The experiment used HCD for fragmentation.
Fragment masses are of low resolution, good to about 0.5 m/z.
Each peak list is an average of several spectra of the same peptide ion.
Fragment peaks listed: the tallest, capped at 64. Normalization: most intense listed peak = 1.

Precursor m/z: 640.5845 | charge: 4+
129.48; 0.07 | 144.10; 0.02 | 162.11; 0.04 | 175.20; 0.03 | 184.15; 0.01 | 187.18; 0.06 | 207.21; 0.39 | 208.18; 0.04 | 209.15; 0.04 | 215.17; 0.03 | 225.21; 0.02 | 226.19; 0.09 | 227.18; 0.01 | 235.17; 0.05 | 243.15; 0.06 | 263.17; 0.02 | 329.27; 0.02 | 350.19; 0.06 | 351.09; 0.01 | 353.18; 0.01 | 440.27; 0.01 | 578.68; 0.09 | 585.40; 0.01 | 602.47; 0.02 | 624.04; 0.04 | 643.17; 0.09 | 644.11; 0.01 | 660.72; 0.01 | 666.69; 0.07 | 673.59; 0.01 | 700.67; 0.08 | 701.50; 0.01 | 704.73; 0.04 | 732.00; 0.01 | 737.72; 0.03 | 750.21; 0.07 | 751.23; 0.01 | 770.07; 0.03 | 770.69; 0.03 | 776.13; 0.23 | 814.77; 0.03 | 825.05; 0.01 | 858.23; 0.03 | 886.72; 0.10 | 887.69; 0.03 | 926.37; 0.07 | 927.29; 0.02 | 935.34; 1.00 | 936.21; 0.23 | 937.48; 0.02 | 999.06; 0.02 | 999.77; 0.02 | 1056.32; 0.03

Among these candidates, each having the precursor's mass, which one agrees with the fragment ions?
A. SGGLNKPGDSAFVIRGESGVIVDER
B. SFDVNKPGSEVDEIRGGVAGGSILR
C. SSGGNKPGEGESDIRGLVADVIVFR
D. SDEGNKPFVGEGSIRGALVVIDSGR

The peptide is SFDVNKPGSEVDEIRGGVAGGSILR (B). A count of matched b and y ions gives 6 for A, 21 for B, 4 for C and 5 for D.

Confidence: 99%
Annotated peaks: y1 175.20, y6 602.47, y12(2+) 578.68, y13(2+) 643.17, y14(2+) 700.67, y16(2+) 814.77, y17(2+) 858.23, y19(2+) 935.34, y21(2+) 1056.32, y22(3+) 737.72, y23(3+) 776.13, b2 235.17, b3 350.19, a2 207.21, y18(2+) or y10 886.72, b3 13C 351.09